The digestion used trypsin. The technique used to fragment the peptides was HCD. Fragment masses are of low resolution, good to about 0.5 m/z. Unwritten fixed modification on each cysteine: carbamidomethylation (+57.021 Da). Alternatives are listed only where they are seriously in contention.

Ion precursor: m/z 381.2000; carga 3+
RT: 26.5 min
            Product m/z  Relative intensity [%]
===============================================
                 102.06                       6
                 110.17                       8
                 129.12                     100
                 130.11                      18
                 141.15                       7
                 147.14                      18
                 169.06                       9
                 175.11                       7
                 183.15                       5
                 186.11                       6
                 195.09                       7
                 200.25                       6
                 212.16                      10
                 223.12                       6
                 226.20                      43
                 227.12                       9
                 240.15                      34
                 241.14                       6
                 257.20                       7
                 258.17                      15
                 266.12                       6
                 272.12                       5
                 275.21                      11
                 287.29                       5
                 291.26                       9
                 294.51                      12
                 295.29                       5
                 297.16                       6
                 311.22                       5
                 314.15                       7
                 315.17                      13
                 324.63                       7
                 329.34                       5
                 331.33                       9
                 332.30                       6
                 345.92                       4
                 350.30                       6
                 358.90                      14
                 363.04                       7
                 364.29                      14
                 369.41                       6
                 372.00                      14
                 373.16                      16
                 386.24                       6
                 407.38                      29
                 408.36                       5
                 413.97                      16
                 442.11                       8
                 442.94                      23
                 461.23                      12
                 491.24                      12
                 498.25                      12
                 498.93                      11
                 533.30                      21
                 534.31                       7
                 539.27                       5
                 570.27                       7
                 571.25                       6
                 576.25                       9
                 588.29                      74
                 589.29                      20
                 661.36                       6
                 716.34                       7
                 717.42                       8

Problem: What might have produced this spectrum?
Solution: EQAPKPSEQK (98%)

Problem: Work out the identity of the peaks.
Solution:
a1	102.06
y1-H2O	129.12
y1	147.14
y2-H2O	257.20
b2	258.17
y2	275.21
y6²⁺	358.90
y3-H2O	386.24
y7²⁺	407.38
y8²⁺	442.94
y4	491.24
y5	588.29
y5+i	589.29
y6	716.34

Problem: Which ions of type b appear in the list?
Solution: b2.

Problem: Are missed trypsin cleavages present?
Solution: There are none.

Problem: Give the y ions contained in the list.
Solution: y1, y2, y4, y5, y6, y7 and y8.

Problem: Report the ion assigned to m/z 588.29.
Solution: That peak, m/z 588.29, is y5: the last 5 residues (PSEQK), charge 1+.